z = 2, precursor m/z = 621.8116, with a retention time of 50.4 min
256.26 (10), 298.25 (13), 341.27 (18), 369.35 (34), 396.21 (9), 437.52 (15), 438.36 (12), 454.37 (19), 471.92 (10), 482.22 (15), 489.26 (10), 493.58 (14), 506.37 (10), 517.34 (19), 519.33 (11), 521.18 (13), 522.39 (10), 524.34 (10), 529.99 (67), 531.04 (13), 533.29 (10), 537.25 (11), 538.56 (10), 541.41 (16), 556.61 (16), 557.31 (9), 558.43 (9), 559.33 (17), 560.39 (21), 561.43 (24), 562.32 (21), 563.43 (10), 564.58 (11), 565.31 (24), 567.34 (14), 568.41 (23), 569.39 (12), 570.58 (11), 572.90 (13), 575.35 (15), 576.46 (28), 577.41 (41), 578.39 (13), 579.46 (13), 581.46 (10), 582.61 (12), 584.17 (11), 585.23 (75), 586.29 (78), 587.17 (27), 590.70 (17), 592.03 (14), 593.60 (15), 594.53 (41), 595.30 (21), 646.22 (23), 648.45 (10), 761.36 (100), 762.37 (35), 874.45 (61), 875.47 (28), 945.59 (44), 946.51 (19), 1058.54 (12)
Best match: LALALDEY(ph)VR, near certain, 99%
Modified residues: phosphorylation on Y8
Theoretical neutral mass: 1241.6057 Da
Bond coverage: 7 of 9
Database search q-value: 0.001
Source protein: Protein WWC2 (WWC2, Q6AWC2)
Protein positions: 125-134
Explained peaks:
256.26	y2-H2O
298.25	b3
341.27	a4
369.35	b4
517.34	y3
529.99	y8++
565.31	y9++
579.46	b6-H2O
646.22	y4
761.36	y5
762.37	y5 13C
874.45	y6
875.47	y6 13C
945.59	y7
946.51	y7 13C
1058.54	y8

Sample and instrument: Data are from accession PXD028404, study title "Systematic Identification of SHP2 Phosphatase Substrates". The sample is from Homo sapiens. EGF-stimulated HEK293 cells; tryptic digestion; phosphopeptides enriched by PolyMAC after immunoprecipitation, or by PT66 pY antibody plus PolyMAC for global analysis; LC-MS/MS on LTQ Orbitrap Velos; Proteome Discoverer 2.2. Experimental condition: strain: HEK293 SHP2 knockout; material: cells; genotype: wild-type SHP2; treatment: EGF; extract: global, PT66 phosphotyrosine antibody and PolyMAC enrichment. Proteolysis was carried out with trypsin. Spectra were recorded on LTQ Orbitrap Velos using CID fragmentation. Fragments were measured at unit resolution, so match them within 0.5 m/z.